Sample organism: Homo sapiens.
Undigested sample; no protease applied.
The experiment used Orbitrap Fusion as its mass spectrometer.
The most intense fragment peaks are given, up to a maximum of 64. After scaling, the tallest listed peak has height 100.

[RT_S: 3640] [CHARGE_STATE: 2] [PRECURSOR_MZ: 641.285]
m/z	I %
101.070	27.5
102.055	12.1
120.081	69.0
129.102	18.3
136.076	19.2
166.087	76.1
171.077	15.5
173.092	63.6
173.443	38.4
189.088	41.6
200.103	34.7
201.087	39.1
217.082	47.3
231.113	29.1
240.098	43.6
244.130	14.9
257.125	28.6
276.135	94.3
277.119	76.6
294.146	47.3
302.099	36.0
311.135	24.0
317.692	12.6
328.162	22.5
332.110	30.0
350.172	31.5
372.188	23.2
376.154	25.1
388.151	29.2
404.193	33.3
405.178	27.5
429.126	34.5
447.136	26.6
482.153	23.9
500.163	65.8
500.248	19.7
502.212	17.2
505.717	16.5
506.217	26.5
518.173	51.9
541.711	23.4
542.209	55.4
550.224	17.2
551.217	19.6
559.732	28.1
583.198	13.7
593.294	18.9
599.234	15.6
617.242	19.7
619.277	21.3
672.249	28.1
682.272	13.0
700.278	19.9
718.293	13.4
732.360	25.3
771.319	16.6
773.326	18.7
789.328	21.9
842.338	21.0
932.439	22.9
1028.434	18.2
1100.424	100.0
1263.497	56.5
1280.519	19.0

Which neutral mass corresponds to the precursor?
That works out to 1280.555 Da: (m/z − 1.00728) × 2.

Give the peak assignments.
166.087 y1 +F | 294.146 y2 +Q | 217.082 b2 +SE | 332.110 b3 +D | 447.136 b4 +D | 518.173 b5 +A | 617.242 b6 +V | 718.293 b7 +T | 789.328 b8 +A | 276.135 y2-H2O | 277.119 y2-NH3 | 404.193 y3-H2O | 405.178 y3-NH3 | 429.126 b4-H2O | 500.163 b5-H2O | 599.234 b6-H2O | 700.278 b7-H2O | 771.319 b8-H2O | 189.088 a2 | 244.130 int TAA | 302.099 int DDA | 328.162 int AQQ | 372.188 int TAAQ | 101.070 Imm-Q | 102.055 Imm-E | 120.081 Imm-F

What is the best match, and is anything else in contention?
SEDDAVTAAQQF (99%)

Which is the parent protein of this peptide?
GTP-binding protein 2 (GTPBP2, Q9BX10), residues 351 to 362.

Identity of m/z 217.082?
m/z 217.082 is due to b2, that is, the first 2 residues (SE), charge 1+.

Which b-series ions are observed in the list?
b2, b3, b4, b5, b6, b7 and b8.